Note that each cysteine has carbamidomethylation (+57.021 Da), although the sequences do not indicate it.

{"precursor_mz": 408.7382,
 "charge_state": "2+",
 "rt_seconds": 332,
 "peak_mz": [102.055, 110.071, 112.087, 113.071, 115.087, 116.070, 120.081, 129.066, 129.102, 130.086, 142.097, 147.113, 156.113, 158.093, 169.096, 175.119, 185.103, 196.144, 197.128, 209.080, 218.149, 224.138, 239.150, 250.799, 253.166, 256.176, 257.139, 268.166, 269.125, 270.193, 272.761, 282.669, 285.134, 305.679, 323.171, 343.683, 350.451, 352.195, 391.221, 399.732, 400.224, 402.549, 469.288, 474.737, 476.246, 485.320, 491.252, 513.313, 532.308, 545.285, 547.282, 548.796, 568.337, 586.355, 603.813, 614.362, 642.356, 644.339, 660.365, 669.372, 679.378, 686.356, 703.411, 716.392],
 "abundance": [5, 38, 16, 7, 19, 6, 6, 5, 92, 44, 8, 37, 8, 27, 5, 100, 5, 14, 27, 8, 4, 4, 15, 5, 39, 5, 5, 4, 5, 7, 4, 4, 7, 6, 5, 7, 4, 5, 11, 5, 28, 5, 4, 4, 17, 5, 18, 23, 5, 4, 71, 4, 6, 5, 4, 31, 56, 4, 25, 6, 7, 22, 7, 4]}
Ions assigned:
175.12,y1 +R
476.25,y4 +TAE
547.28,y5 +A
352.20,y6++ +R
270.19,b2 +LR
513.31,b5 +ATA
642.36,b6 +E
158.09,y1-NH3
686.36,y6-NH3
343.68,y6-NH3++
253.17,b2-NH3
485.32,a5
614.36,a6
399.73,p-H2O++
400.22,p-NH3++
102.06,imm(E)
112.09,imm(R-NH3)
Likeliest peptide: LRATAER (0.95)
Elemental formula: C33H61N13O11
Theoretical neutral mass: 815.4613 Da
Matched intensity: 47%
Bond coverage: 5 of 6
Stretches of unproven order: T4-A5

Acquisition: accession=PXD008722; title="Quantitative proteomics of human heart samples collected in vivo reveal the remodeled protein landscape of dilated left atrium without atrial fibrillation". Sample: Homo sapiens. Experimental condition: material: right atrium biopsy; clinical group: mitral valve regurgitation; fraction: 10. The enzyme used for digestion was trypsin. Mass spectrometer: Q Exactive. Fragmentation method: HCD.